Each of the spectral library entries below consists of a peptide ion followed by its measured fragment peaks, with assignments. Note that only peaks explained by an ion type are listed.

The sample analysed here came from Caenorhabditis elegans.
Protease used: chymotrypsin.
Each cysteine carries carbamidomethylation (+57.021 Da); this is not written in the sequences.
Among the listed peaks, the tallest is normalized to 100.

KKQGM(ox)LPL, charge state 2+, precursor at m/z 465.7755
211.144/1[y2-H2O] 229.155/100[y2] 240.171/1[b2-NH3] 257.198/4[b2] 318.149/1[int(GM(ox)L)] 333.123/5[int(QGM(ox))] 342.239/3[y3] 367.246/2[b3-H2O]
385.257/2[b3] 446.207/3[int(QGM(ox)L)] 525.315/12[b5-CH4SO] 589.315/3[b5] 638.399/25[b6-CH4SO] 674.403/19[a6] 684.388/2[b6-H2O] 685.372/4[b6-NH3]
702.398/11[b6] 735.452/7[b7-CH4SO] 771.456/11[a7] 799.451/2[b7]
Certainty: 0.99

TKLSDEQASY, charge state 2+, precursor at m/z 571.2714
136.076/41[Imm-Y] 182.081/100[y1] 230.150/20[b2] 251.103/10[y2-H2O] 269.114/55[y2] 325.224/11[b3-H2O] 343.235/11[b3] 373.137/9[int(DEQ)]
430.268/6[b4] 460.170/6[int(SDEQ)] 545.295/11[b5] 656.328/6[b6-H2O] 674.339/11[b6] 802.398/20[b7] 855.432/6[b8-H2O] 873.437/16[b8]
Certainty: 0.99

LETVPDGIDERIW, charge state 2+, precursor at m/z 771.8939
213.087/13[int(PD)] 215.139/18[a2] 243.134/40[b2] 245.077/2[int(DE)] 270.109/4[int(PDG)] 312.156/5[int(VPD)] 326.171/41[b3-H2O] 344.182/23[b3]
425.239/3[b4-H2O] 474.283/6[y3] 498.222/4[int(PDGID)] 550.774/10[y9++] 603.326/34[y4] 718.354/8[y5] 888.459/39[y7] 1003.488/8[y8]
1100.538/100[y9] 1199.615/4[y10] 1300.654/8[y11]
Certainty: 0.99

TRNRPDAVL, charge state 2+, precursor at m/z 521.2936
132.102/5[y1] 171.113/1[int(AV)] 213.087/3[int(PD)] 231.170/3[y2] 241.130/5[b2-NH3] 256.141/1[b4-NH3++] 258.156/2[b2] 284.124/3[int(PDA)]
483.232/3[int(NRPD)] 500.306/1[a4] 511.274/7[b4-NH3] 528.301/7[b4] 670.389/1[y6] 722.371/1[b6-H2O] 723.354/27[b6-NH3] 740.381/100[b6]
783.424/1[a7] 784.433/7[y7] 794.391/41[b7-NH3] 811.419/14[b7] 882.492/12[a8] 893.460/9[b8-NH3] 910.487/9[b8] 923.506/2[y8-NH3]
940.534/4[y8]
Certainty: 0.99

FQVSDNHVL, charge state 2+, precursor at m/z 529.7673
110.071/12[Imm-H] 120.081/100[Imm-F] 132.102/11[y1] 259.108/21[b2-NH3] 276.135/48[b2] 368.230/11[y3] 454.169/24[int(SDNH)] 482.273/8[y4]
597.301/4[y5] 684.332/14[y6] 783.400/17[y7] 894.432/6[y8-NH3]
Certainty: 0.99

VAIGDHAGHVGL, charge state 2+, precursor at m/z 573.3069
110.071/17[Imm-H] 129.102/56[int(VG-CO)] 132.102/12[y1] 143.118/50[a2] 157.097/9[int(VG)] 171.113/79[b2] 189.124/22[y2] 195.088/10[int(GH)]
266.125/15[int(HAG)] 288.192/11[y3] 365.194/9[int(AGHV)] 394.197/11[y8-H2O++] 425.251/9[y4] 482.273/19[y5] 553.310/17[y6] 690.369/25[y7]
721.363/17[b8] 787.387/17[y8-H2O] 805.397/13[y8] 830.429/79[a9] 844.407/32[y9-H2O] 858.423/100[b9] 862.418/87[y9] 957.491/12[b10]
975.503/57[y10] 1046.540/33[y11]
Certainty: 0.99